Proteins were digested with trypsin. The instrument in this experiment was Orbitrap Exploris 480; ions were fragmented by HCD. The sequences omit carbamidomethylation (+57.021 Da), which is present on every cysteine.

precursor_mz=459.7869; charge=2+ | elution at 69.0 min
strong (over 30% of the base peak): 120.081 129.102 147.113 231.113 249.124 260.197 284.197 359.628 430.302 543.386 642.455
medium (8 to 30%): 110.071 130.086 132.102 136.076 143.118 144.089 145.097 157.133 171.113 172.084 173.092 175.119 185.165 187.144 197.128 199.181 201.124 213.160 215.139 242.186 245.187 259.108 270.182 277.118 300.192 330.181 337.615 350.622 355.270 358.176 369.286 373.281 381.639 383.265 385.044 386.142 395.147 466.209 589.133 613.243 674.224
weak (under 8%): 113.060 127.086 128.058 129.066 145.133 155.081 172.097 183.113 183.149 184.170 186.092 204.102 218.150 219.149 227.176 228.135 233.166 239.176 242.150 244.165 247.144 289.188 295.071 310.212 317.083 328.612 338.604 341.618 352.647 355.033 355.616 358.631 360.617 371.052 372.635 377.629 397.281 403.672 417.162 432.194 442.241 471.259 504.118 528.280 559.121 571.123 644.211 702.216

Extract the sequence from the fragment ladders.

The neutral mass is 917.559 Da for the 2+ precursor at m/z 459.7869.

y ions read from the C-terminal end; the starting point is water plus a proton (19.018):
y1 147.113: +128.095 = K
y2 260.197: +113.084 = L/I
y3 373.281: +113.084 = L/I
y4 430.302: +57.021 = G
y5 543.386: +113.084 = L/I
y6 642.455: +99.069 = V
From: last y ion; to: whole peptide (MH+); difference: 276.11 = possibly E + F (order not shown)

That gives <gap 276.11>VLGLLK; these steps do not settle the rest. L stands for leucine or isoleucine, which have the same mass.

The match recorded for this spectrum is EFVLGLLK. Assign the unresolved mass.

276.11 = EF (calculated 276.111)
Its calculated mass is 917.559 Da, and the precursor gives 917.559.

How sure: 99%
Fragment ions:
y1: 147.113
y2: 260.197
y3: 373.281
y4: 430.302
y5: 543.386
y6: 642.455
b2: 277.118
y1-18: 129.102
y1-17: 130.086
y2-18: 242.186
y3-18: 355.270
b2-18: 259.108
b3-18: 358.176
b4-18: 471.259
b5-18: 528.280
a2: 249.124
int. LG-28: 143.118
int. LG: 171.113
int. VL-28: 185.165
int. LL-28: 199.181
int. VL: 213.160
int. FV-28: 219.149
int. LL: 227.176
int. FV: 247.144
int. VLG: 270.182
int. LGL: 284.197
int. VLGL: 383.265
int. LGLL: 397.281
imm. F: 120.081